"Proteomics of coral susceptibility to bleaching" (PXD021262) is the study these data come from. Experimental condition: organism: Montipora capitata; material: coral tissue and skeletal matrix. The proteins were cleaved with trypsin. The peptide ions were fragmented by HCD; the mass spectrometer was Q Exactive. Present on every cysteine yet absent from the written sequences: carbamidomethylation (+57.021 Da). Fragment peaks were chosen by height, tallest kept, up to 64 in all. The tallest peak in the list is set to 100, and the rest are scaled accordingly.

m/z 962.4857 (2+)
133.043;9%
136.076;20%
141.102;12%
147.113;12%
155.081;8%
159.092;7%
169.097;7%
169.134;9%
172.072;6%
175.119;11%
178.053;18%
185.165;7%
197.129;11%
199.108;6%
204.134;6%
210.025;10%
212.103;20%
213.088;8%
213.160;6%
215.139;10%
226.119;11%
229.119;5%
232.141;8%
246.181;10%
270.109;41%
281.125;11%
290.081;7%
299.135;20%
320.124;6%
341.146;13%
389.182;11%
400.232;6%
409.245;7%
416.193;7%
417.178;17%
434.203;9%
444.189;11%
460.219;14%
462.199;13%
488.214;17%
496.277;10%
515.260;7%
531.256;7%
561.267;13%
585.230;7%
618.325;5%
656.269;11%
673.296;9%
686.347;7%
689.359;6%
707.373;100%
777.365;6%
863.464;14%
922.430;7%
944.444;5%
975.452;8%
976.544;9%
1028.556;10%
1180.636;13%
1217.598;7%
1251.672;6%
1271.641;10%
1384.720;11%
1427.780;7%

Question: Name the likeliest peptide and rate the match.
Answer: APGDFANAGFLGVPNSYVK
How sure: confident

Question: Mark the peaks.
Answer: 147.11 y1, 246.18 y2, 409.25 y3, 496.28 y4, 707.37 y6, 863.46 y8, 976.54 y9, 1180.64 y11, 1251.67 y12, 169.10 b2, 226.12 b3, 341.15 b4, 488.21 b5, 673.30 b7, 1217.60 b13, 689.36 y6-H2O, 656.27 b7-NH3, 141.10 a2, 460.22 a5, 270.11 int(PGD), 281.13 int(PNS-H2O), 299.14 int(PNS), 320.12 int(GDF), 417.18 int(PGDF), 462.20 int(PNSY), 561.27 int(PNSYV), 136.08 Imm-Y